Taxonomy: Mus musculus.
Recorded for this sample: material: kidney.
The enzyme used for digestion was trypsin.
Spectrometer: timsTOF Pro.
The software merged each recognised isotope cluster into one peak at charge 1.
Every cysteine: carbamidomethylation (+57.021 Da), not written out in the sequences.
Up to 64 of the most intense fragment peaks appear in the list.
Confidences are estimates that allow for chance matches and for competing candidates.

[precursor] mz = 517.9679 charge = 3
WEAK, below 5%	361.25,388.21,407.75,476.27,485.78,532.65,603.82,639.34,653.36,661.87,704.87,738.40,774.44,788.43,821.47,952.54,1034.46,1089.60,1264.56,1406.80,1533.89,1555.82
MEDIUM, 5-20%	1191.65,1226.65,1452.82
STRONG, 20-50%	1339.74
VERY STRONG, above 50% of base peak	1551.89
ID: VILHHK[hydroxyisobutyryl]VYDLTK
Match probability: 0.90
Chemical formula: C73H118N18O19; Error: -0.1 ppm; Explained intensity: 89%; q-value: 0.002; Protein match: Cytochrome b5 (Cyb5a, P56395); Position in protein: 28-39; Observed mass: 1550.882 Da; Specificity: one end was not made by the enzyme
Ions assigned:
  361.25 y3
  476.27 y4
  639.34 y5
  738.40 y6
  952.54 y7
  1089.60 y8
  1226.65 y9
  1339.74 y10
  1452.82 y11
  407.75 b6++
  1191.65 b9
  661.87 y10-NH3++
  1551.89 precursor
  388.21 LHH internal